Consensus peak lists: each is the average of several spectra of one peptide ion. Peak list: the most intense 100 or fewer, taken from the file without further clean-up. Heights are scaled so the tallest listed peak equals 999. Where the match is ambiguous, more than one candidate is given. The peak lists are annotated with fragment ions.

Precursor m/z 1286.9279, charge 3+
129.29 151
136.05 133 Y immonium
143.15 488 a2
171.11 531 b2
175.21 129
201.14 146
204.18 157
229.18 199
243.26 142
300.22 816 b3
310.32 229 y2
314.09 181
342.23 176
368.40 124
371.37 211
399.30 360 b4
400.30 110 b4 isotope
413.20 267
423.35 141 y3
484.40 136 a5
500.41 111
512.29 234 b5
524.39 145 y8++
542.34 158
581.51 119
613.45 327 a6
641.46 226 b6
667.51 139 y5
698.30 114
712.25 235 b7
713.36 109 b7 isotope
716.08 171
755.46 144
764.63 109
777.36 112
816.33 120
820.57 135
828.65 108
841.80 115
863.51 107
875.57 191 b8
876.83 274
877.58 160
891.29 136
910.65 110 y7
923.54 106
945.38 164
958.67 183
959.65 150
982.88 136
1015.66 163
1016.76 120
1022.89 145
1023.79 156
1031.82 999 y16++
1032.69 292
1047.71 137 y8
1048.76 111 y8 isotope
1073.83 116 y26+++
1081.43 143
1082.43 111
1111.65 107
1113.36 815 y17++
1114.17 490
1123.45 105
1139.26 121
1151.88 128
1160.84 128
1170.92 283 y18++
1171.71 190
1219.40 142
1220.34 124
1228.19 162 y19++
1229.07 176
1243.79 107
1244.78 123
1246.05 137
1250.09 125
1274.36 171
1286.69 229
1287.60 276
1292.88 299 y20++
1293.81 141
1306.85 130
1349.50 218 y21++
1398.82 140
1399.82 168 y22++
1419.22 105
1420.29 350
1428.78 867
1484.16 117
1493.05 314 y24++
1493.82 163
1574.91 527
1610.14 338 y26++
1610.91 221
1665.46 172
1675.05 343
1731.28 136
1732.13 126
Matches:
  AVEVLEAYEGTLEDDYPPENERYEHNEMLLYK | 99%
Elemental formula: C171H252N40O60S
Bond coverage: 19 of 31
Residues the ladder does not order: A1-V2, E9-G10, P17-E24, N26-E27, M28-L29, Y31-K32

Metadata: Sample: Zea mays. MS2 fragmentation method: HCD. Fragment tolerance: 0.5 m/z.